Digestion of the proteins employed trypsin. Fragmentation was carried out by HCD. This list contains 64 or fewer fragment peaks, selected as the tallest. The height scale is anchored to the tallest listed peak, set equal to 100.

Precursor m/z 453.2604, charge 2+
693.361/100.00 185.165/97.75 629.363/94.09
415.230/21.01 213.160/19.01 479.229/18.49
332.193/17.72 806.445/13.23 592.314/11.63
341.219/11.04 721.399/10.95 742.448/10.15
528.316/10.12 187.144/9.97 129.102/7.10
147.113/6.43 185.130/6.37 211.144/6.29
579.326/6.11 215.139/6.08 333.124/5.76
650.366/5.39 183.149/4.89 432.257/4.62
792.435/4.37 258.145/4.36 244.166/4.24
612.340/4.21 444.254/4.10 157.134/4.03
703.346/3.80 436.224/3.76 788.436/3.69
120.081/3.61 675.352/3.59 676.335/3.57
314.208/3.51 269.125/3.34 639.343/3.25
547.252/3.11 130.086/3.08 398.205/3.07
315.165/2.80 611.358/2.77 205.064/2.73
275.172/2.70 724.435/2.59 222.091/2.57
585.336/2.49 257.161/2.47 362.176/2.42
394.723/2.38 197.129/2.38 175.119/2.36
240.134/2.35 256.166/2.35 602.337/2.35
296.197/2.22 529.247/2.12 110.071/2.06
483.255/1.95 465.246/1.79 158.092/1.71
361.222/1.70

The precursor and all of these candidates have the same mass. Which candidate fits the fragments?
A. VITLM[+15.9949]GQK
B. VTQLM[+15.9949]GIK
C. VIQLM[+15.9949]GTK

A, which is VITLM[+15.9949]GQK. Matched b and y ion counts: 9 for A, 2 for B and 5 for C.

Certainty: 0.99
What each peak is:
m/z 129.102: y1-H2O
m/z 130.086: y1-NH3
m/z 147.113: y1
m/z 185.165: a2
m/z 187.144: int. IT-CO
m/z 197.129: int. IT-H2O
m/z 205.064: int. M[+15.9949]G
m/z 213.160: b2
m/z 215.139: int. IT
m/z 257.161: y2-H2O
m/z 258.145: y2-NH3
m/z 275.172: y2
m/z 296.197: b3-H2O
m/z 314.208: b3
m/z 315.165: y3-NH3
m/z 332.193: y3
m/z 333.124: int. M[+15.9949]GQ
m/z 362.176: int. TLM[+15.9949]
m/z 394.723: y7-H2O(2+)
m/z 415.230: y4-CH4SO
m/z 444.254: precursor-H2O(2+)
m/z 479.229: y4
m/z 528.316: y5-CH4SO
m/z 592.314: y5
m/z 629.363: y6-CH4SO
m/z 675.352: y6-H2O
m/z 676.335: y6-NH3
m/z 693.361: y6
m/z 742.448: y7-CH4SO
m/z 788.436: y7-H2O
m/z 806.445: y7